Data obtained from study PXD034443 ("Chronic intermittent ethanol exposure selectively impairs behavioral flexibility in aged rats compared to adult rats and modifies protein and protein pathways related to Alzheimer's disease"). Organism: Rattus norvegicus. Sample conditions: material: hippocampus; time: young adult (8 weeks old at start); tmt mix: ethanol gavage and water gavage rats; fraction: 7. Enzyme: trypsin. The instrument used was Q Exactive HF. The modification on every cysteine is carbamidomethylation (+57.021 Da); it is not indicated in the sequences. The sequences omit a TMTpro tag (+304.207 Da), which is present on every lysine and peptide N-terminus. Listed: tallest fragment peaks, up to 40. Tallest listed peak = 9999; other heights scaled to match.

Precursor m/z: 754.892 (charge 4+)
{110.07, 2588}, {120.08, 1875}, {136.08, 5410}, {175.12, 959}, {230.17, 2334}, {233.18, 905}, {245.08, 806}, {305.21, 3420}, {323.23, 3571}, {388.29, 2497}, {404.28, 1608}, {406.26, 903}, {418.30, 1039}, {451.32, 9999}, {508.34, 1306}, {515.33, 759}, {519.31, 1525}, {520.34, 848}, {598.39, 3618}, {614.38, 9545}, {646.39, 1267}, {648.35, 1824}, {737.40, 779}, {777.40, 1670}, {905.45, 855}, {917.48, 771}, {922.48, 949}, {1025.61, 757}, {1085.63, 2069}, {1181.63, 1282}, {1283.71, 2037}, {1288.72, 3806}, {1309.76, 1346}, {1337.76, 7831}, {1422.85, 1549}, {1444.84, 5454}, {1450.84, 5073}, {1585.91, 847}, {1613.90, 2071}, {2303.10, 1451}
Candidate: VDEEQKLYTDDEDDVYK (prob. 99%)
PTMs: only the fixed ones; Share of listed intensity explained: 56%; Bond coverage: 10 of 16; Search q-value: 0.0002
Fragment matches: 136.08 is imm. Y, 245.08 is internal DE, 305.21 is whole tag, 404.28 is b1, 451.32 is y1, 519.31 is b2, 614.38 is y2, 648.35 is b3, 777.40 is b4, 905.45 is b5, 1309.76 is a6, 1337.76 is b6, 1422.85 is a7, 1450.84 is b7, 1585.91 is a8, 1613.90 is b8